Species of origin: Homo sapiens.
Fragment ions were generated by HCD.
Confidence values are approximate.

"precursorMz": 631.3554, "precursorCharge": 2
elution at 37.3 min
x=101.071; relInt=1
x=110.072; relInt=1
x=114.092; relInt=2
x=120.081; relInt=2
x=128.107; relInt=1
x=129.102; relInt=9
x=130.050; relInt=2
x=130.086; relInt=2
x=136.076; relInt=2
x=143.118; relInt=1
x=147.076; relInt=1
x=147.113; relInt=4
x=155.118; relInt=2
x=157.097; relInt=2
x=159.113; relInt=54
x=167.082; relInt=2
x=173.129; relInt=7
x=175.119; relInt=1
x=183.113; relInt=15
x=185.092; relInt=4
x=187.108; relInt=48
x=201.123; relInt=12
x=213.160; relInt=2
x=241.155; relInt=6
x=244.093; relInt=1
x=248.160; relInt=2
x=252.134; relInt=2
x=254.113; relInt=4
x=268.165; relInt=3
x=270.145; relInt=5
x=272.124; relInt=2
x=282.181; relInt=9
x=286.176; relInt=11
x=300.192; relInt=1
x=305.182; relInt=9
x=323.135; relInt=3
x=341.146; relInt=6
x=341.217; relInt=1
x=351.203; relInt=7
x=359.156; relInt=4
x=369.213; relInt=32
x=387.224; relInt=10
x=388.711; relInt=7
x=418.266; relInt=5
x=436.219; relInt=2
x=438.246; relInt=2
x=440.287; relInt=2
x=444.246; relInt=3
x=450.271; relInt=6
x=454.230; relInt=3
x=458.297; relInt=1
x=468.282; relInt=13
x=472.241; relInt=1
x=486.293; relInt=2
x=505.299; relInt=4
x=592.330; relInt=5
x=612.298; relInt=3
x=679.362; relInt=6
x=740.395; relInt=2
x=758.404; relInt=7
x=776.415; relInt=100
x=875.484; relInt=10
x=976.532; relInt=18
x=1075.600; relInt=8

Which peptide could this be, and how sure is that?
SVVTVPSSSLGTK
Conf.: very strong, 99%

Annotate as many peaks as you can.
  129.102 y1-H2O
  130.086 y1-NH3
  147.113 y1
  157.097 internal PS-CO
  159.113 a2
  167.082 internal PS-H2O
  173.129 internal VT-CO
  183.113 internal VT-H2O
  185.092 internal PS
  187.108 b2
  201.123 internal VT
  248.160 y2
  254.113 internal PSS-H2O
  268.165 b3-H2O
  272.124 internal PSS
  282.181 internal VVT-H2O
  286.176 b3
  300.192 internal VVT
  305.182 y3
  359.156 internal PSSS
  369.213 b4-H2O
  387.224 b4
  388.711 y8++
  418.266 y4
  438.246 y9++
  458.297 a5
  468.282 b5-H2O
  472.241 internal PSSSL
  486.293 b5
  505.299 y5
  592.330 y6
  679.362 y7
  758.404 y8-H2O
  776.415 y8
  875.484 y9
  976.532 y10
  1075.600 y11

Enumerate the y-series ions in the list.
y1, y2, y3, y4, y5, y6, y7, y8, y9, y10 and y11.